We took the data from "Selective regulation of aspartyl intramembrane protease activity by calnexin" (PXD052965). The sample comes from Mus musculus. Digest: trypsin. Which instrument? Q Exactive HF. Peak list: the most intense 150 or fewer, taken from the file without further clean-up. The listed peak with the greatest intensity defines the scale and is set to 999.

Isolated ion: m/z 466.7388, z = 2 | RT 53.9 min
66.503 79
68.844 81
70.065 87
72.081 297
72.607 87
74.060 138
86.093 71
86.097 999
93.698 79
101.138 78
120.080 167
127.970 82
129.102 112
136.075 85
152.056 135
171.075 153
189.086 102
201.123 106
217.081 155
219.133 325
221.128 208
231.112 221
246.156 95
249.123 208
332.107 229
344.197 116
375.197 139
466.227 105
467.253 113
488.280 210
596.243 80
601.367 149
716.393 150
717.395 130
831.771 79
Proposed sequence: TDDLLEAR
Reliability: 0.99
PTMs: none; Formula: C38H65N11O16; Calculated mass: 931.4611 Da; Mass error: +2.1 ppm; Backbone bonds with an ion: 5 of 7; Source protein: Adenosine deaminase domain-containing protein 1 (Adad1, Q5SUE7); Protein positions: 569-576; Protein's organism: Mus musculus; Measured neutral mass: 931.463 Da
Assigned peaks:
74.06: a1
86.10: immonium L/I
189.09: a2
217.08: b2
246.16: y2
332.11: b3
375.20: y3
488.28: y4
601.37: y5
716.39: y6
717.40: y6 isotope